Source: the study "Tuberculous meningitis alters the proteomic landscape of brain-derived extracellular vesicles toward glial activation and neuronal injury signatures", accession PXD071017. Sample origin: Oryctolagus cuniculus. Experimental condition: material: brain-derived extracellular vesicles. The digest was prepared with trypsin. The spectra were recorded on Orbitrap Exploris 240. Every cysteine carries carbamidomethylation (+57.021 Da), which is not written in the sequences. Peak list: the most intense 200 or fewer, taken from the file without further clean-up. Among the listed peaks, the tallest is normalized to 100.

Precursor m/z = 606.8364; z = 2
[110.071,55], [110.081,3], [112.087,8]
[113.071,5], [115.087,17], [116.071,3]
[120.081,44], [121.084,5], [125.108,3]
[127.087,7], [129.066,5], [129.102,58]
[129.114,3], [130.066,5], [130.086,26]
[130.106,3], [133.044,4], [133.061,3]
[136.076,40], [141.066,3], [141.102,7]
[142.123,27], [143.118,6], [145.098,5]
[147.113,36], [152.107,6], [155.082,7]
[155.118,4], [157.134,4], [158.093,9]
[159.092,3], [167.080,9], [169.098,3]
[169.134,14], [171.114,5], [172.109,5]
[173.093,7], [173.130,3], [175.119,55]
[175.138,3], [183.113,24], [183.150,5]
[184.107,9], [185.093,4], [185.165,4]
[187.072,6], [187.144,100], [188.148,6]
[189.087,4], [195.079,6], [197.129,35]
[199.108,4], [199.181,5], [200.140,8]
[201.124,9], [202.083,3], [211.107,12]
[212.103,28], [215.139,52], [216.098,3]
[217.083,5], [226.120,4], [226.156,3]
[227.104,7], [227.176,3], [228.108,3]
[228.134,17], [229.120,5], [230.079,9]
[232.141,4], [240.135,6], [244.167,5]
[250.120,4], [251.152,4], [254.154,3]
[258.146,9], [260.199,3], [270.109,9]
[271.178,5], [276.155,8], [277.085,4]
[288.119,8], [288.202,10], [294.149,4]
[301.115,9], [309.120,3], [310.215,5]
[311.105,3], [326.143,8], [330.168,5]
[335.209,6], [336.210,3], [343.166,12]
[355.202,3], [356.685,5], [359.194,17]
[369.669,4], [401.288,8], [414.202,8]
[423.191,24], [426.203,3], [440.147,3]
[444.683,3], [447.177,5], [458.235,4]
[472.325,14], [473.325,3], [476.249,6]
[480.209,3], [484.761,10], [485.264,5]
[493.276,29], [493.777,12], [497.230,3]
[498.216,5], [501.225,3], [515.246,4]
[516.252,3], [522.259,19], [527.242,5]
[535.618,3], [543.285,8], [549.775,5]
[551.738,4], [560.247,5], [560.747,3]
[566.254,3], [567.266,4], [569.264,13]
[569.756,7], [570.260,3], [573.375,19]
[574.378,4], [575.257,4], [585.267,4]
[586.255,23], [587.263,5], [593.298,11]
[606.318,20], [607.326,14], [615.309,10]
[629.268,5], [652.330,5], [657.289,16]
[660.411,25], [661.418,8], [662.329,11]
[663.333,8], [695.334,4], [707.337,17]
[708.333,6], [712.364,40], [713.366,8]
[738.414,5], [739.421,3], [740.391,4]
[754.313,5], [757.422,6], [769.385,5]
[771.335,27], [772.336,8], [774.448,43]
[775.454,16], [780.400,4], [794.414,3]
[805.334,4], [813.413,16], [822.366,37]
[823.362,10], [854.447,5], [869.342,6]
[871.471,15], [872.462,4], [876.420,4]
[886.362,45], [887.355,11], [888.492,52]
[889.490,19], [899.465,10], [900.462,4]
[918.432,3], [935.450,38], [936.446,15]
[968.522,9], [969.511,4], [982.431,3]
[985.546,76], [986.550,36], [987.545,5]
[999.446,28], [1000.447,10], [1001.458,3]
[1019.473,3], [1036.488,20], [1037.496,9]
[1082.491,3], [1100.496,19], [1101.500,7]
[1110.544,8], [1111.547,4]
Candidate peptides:
  LNPNNSTALLR (almost certain, 99%)
Modifications: none | Molecular formula: C51H89N17O17 | Share of listed intensity explained: 24% | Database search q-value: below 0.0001 | Observed mass: 1211.658 Da
Fragment assignments: 175.119 (y1), 288.202 (y2), 401.288 (y3), 472.325 (y4), 573.375 (y5), 660.411 (y6), 774.448 (y7), 888.492 (y8), 985.546 (y9), 493.276 (y9(2+)), 228.134 (b2), 158.093 (y1-NH3), 271.178 (y2-NH3), 757.422 (y7-NH3), 871.471 (y8-NH3), 968.522 (y9-NH3), 484.761 (y9-NH3(2+)), 211.107 (b2-NH3), 200.140 (a2), 585.267 (PNNSTA internal), 112.087 (imm. R-NH3), 129.114 (imm. R), 473.325 (y4 isotope), 485.264 (y9-NH3(2+) isotope), 493.777 (y9(2+) isotope), 574.378 (y5 isotope), 661.418 (y6 isotope), 775.454 (y7 isotope), 889.490 (y8 isotope), 986.550 (y9 isotope), 987.545 (y9 2nd isotope)